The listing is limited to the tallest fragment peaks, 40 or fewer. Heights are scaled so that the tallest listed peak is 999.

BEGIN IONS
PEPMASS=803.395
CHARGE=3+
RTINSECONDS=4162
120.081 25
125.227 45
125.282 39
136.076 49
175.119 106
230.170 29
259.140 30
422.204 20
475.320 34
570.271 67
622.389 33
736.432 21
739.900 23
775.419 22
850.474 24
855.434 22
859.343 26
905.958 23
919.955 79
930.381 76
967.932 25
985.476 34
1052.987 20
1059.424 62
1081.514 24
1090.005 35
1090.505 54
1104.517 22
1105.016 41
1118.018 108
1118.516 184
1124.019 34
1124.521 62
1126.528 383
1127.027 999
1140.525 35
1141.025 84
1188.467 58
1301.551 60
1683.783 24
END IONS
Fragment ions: y1 175.12, y4 570.27, y6 859.34, y7 930.38, y8 1059.42, y9 1188.47, y10 1301.55, b2 475.32, b3 622.39, b5 736.43, b6 850.47, b11^2 739.90, b12^2 775.42, b13^2 855.43, b14^2 919.96, b15^2 985.48, y2-17 259.14, y3-17 422.20, F immonium 120.08, Y immonium 136.08
Suggested sequence: (tmtpro)-GLFGGNTRIEEAC(cam)EMYTR, 99%
Modified residues: a TMTpro tag on the N-terminus and carbamidomethylation on C13
Formula: C96[13C]7H163N27[15N]2O33S2
Share of listed intensity explained: 28%
Taxon: Mus musculus
Precursor neutral mass: 2407.163 Da
Order taken from the database: G1-L2, T7-R8, Y16-T17

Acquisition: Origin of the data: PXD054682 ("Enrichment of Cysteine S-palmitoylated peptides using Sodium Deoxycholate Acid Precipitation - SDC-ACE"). The study's record names Acyrthosiphon pisum and Mus musculus. The study introduces SDC-ACE, an enrichment method for S-palmitoylated peptides based on their co-precipitation with sodium deoxycholate under acidic conditions. It is applied to mouse brain, to six mouse tissues compared by TMTpro labelling, and to brains of diabetic db/db mice versus wild type. Protein digestion was performed with trypsin. Dissociation method: HCD.